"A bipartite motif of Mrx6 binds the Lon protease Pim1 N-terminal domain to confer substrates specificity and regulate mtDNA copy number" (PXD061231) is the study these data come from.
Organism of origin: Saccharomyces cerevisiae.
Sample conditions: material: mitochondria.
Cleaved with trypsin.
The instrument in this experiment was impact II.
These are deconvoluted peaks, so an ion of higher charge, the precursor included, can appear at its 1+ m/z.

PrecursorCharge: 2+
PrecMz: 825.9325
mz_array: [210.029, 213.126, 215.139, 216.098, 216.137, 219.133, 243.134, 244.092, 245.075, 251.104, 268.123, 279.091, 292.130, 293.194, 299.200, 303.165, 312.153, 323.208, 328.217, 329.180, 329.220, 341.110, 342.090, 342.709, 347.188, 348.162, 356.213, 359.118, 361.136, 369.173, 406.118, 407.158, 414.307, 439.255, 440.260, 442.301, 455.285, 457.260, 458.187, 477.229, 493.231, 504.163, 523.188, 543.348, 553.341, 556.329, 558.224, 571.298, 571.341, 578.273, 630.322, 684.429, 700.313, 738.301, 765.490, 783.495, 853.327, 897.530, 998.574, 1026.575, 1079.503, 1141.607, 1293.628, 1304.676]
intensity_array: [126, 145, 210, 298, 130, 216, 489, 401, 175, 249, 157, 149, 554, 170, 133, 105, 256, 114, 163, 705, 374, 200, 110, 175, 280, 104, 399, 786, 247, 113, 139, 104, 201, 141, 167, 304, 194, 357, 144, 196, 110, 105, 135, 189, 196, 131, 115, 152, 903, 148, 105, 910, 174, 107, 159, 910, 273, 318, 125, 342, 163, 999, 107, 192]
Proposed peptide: KSILELVNEDYQSI (near certain)
Modified residues: none | Chemical formula: C73H119N17O26 | Calculated monoisotopic mass: 1649.8512 Da | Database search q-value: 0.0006 | Protein's organism: Saccharomyces cerevisiae
Fragment annotation:
215.139  int. LE-28
216.098  int. QS
216.137  b2
219.133  y2
243.134  int. LE
244.092  int. NE
245.075  int. ED
292.130  int. YQ
329.180  y3-18
329.220  b3
341.110  int. NED-18
347.188  y3
359.118  int. NED
407.158  int. DYQ
414.307  a4
440.260  b8-18^2
442.301  b4
455.285  int. LELV
458.187  int. VNED
493.231  y4-17
543.348  a5
553.341  b5-18
571.298  b10^2
571.341  b5
684.429  b6
765.490  b7-18
783.495  b7
897.530  b8
1026.575  b9
1141.607  b10
1304.676  b11